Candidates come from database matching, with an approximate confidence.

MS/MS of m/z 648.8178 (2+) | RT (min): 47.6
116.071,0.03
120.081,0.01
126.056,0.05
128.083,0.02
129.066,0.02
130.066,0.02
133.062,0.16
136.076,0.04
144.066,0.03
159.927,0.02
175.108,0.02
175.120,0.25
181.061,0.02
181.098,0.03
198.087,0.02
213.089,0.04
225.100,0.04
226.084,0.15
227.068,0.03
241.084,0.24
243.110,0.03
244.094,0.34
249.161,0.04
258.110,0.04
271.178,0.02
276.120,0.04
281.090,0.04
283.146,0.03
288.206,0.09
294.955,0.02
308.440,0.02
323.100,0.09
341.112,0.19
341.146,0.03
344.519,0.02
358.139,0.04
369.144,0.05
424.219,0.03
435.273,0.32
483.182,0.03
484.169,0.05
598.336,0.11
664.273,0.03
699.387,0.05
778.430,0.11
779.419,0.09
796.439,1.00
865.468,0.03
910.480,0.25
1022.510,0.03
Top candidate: (+42.01)-TDQNPTYFLR
Posterior probability: 0.99
Molecular formula: C58H85N15O19
Calculated mass: 1295.6146 Da
Bonds covered: 8 of 9
Source protein: 5'-nucleotidase domain-containing protein 3 (NT5DC3, Q86UY8)
Stretches of unproven order: D2-Q3
Ions assigned: {"116.071": "a1", "120.081": "imm F", "136.076": "imm Y", "144.066": "b1", "175.120": "y1", "241.084": "b2-18", "243.110": "int(QN)", "244.094": "int(DQ)", "271.178": "y2-17", "288.206": "y2", "358.139": "int(DQN)", "369.144": "b3-18", "435.273": "y3", "483.182": "b4-18", "484.169": "b4-17", "598.336": "y4", "699.387": "y5", "778.430": "y6-18", "779.419": "y6-17", "796.439": "y6", "910.480": "y7"}

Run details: organism=Homo sapiens. The protein sample was treated with trypsin for digestion. Peptides were fragmented with HCD.